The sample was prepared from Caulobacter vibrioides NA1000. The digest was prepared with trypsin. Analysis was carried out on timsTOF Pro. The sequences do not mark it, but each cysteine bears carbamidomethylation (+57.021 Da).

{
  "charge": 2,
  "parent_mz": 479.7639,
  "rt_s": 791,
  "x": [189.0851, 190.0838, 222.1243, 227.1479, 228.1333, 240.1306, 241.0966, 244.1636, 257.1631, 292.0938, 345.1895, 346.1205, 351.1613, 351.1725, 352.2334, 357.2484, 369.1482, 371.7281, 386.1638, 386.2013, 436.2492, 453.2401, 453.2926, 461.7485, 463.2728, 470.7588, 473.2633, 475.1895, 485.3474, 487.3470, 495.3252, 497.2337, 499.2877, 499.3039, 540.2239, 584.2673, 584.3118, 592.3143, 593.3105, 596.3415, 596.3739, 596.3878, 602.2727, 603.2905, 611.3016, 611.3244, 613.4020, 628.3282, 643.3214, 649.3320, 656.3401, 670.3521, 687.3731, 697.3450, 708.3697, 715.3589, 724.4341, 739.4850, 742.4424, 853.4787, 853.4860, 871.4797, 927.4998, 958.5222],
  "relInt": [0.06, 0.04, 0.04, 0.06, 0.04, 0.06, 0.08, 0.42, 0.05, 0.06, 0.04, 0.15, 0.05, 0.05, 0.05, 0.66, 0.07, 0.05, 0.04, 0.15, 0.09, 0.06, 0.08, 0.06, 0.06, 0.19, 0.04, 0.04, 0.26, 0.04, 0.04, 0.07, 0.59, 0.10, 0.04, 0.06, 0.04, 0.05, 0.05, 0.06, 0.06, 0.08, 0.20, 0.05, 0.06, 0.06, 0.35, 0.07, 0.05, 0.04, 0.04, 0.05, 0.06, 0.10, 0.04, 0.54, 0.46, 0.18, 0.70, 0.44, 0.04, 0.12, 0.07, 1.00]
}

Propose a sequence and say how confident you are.
SEEQKLPK
Match probability: 99%

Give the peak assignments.
a2	189.0851
y2	244.1636
b3	346.1205
y3	357.2484
y6^2	371.7281
internal EQK	386.2013
y7^2	436.2492
parent-18^2	470.7588
y4	485.3474
internal EQKL	499.2877
b5-18	584.2673
y5-17	596.3739
b5	602.2727
y5	613.4020
b6-18	697.3450
b6	715.3589
y6-18	724.4341
y6	742.4424
y7-18	853.4787
y7	871.4797
parent	958.5222